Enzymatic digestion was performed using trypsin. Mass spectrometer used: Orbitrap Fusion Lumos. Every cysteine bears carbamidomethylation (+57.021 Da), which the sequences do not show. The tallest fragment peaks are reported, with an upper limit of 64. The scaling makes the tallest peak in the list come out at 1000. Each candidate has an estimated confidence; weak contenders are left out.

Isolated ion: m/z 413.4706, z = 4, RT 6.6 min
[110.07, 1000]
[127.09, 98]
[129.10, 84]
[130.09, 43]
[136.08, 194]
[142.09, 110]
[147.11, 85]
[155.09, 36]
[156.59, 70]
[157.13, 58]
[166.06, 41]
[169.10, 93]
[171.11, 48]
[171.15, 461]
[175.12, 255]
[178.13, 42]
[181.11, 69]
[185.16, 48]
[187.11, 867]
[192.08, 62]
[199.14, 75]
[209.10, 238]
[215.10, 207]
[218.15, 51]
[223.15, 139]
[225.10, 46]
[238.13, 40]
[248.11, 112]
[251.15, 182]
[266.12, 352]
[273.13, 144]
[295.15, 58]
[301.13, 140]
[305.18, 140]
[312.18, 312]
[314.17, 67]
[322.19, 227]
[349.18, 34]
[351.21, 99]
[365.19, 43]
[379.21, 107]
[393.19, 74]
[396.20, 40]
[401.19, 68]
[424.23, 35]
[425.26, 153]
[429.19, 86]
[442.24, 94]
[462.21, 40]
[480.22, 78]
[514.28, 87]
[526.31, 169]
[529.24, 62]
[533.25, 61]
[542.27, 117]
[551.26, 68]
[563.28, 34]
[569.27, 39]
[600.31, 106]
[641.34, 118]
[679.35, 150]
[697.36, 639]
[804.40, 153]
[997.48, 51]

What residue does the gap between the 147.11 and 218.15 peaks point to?
Observed 71.04, residue mass 71.04, matched to alanine (A).

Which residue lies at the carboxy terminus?
Lysine (K)

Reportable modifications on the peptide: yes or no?
None.

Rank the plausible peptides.
VVDVIGAHYPGTHSAK
Match probability: 99%

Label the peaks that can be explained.
- 110.07: imm(H)
- 697.36: y7
- 171.15: a2
- 266.12: internal-GAH
- 136.08: imm(Y)
- 679.35: y7-H2O
- 305.18: y3
- 379.21: internal-IGAH
- 600.31: y6
- 442.24: y4
- 429.19: internal-GAHY
- 147.11: y1
- 129.10: y1-H2O
- 480.22: internal-PGTHS
- 199.14: b2
- 393.19: internal-PGTH
- 551.26: internal-PGTHSA
- 314.17: b3
- 218.15: y2
- 997.48: y9
- 130.09: y1-NH3
- 424.23: y4-H2O
- 563.28: y11++
- 349.18: y7++

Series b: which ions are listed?
b2 and b3.